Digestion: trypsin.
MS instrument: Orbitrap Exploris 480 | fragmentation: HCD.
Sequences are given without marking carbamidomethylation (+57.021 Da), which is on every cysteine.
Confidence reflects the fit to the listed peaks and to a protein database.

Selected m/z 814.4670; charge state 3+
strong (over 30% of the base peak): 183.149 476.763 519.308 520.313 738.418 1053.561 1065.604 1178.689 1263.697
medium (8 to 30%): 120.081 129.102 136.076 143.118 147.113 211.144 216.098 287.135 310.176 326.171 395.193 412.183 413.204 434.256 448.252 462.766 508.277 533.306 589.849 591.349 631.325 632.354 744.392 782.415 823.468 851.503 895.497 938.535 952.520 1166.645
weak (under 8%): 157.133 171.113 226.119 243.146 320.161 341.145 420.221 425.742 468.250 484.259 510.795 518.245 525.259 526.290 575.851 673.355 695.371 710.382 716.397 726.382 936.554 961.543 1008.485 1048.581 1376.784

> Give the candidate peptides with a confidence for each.
NKKPDQAIGIIPIDSIFAPIYK, 0.99

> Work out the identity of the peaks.
147.113	y1
310.176	y2
520.313	y4
591.349	y5
738.418	y6
851.503	y7
938.535	y8
1053.561	y9
1166.645	y10
1263.697	y11
632.354	y11^2
1376.784	y12
243.146	b2
782.415	b7
895.497	b8
448.252	b8^2
952.520	b9
476.763	b9^2
1065.604	b10
533.306	b10^2
1178.689	b11
589.849	b11^2
961.543	b18^2
129.102	y1-18
226.119	b2-17
468.250	b9-17^2
1048.581	b10-17
143.118	internal-IG-28
171.113	internal-IG
183.149	internal-IP-28
211.144	internal-IP
326.171	internal-PID
341.145	internal-PDQ
412.183	internal-PDQA
413.204	internal-PIDS
526.290	internal-PIDSI
673.355	internal-PIDSIF
120.081	Imm-F
136.076	Imm-Y

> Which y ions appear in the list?
y1, y2, y4, y5, y6, y7, y8, y9, y10, y11 and y12.

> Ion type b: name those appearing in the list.
b2, b7, b8, b9, b10, b11 and b18.